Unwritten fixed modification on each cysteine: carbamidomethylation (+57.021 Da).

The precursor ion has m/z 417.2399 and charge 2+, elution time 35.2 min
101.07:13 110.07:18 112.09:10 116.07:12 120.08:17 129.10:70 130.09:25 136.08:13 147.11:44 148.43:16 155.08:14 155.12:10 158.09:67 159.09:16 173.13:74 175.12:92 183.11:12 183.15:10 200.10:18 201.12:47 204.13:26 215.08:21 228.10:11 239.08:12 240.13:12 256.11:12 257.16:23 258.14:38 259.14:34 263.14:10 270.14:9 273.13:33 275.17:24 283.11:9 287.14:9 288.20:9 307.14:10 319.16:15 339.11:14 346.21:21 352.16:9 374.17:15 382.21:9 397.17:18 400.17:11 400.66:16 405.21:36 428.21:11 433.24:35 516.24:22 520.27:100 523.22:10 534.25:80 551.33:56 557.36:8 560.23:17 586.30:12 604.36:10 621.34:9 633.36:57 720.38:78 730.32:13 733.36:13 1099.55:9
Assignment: LSISSAQK (99%)
Mods: none
Chemical formula: C35H64N10O13
Precursor mass error: -0.2 ppm
Intensity explained: 43%
Bond coverage: 7 of 7
Peak annotations:
immonium Q 101.07
y1-H2O 129.10
y1-NH3 130.09
y1 147.11
a2 173.13
b2-H2O 183.11
b2 201.12
y2-H2O 257.16
y2-NH3 258.14
y2 275.17
int. SAQ 287.14
y3 346.21
int. SSAQ 374.17
y4 433.24
y5 520.27
y6 633.36
y7 720.38

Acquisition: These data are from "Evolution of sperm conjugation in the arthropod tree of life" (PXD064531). Conditions of this sample: organism: Cuerna striata; material: spermatostyles (pooled from several males); extract: SDS-PAGE gel slice, in-gel tryptic digest; fraction: gel slice 4. The protease here was trypsin. Instrument used: Orbitrap Fusion Lumos.